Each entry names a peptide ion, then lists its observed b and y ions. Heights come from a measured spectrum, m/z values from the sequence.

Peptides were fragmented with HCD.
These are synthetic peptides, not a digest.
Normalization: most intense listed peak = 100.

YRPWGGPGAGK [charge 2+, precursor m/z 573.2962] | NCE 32
147.113  41.0 = y1
204.134  91.0 = y2
275.171  24.0 = y3
320.172  78.0 = b2
332.193  6.0 = y4
359.177  5.0 = b6²⁺
407.703  3.0 = b7²⁺
413.714  23.0 = y9²⁺
429.246  30.0 = y5
436.214  22.0 = b8²⁺
471.733  12.0 = b9²⁺
486.267  16.0 = y6
491.764  12.0 = y10²⁺
500.243  7.0 = b10²⁺
543.289  33.0 = y7
603.304  15.0 = b4
660.325  16.0 = b5
717.347  52.0 = b6
729.368  12.0 = y8
814.399  4.0 = b7
826.421  100.0 = y9
871.421  47.0 = b8
942.458  71.0 = b9
982.522  3.0 = y10
999.480  50.0 = b10

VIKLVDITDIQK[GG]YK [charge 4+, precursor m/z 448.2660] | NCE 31
147.113  20.0 = y1
213.160  24.0 = b2
310.176  58.0 = y2
334.721  10.0 = b6²⁺
340.690  3.0 = y4²⁺
341.255  14.0 = b3
397.232  7.0 = y5²⁺
441.787  5.0 = b8²⁺
454.339  21.0 = b4
499.300  10.0 = b9²⁺
505.269  8.0 = y7²⁺
552.314  100.0 = y3
553.407  14.0 = b5
564.329  4.0 = y13³⁺
668.434  50.0 = b6
680.373  55.0 = y4
781.518  18.0 = b7
793.457  18.0 = y5
882.566  3.0 = b8
908.484  19.0 = y6
997.593  30.0 = b9
1009.531  17.0 = y7

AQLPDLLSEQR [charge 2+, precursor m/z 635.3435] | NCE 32
175.119  3.0 = y1
200.103  96.0 = b2
303.178  7.0 = y2
313.187  13.0 = b3
432.220  2.0 = y3
479.254  22.0 = y8²⁺
519.252  13.0 = y4
535.796  8.0 = y9²⁺
632.336  11.0 = y5
745.420  17.0 = y6
860.447  10.0 = y7
957.500  100.0 = y8
1070.584  17.0 = y9

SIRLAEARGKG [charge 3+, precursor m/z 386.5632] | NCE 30
131.081  3.0 = y3²⁺
179.116  5.0 = b3²⁺
201.123  13.0 = b2
235.658  4.0 = b4²⁺
244.651  100.0 = y5²⁺
261.156  4.0 = y3
271.176  4.0 = b5²⁺
335.698  3.0 = b6²⁺
357.224  36.0 = b3
449.267  7.0 = b8²⁺
470.309  22.0 = b4
477.778  9.0 = b9²⁺
479.283  41.0 = y9²⁺
488.294  26.0 = y5
535.825  27.0 = y10²⁺
541.346  39.0 = b5
541.825  19.0 = b10²⁺
617.337  27.0 = y6
670.388  43.0 = b6
688.374  7.0 = y7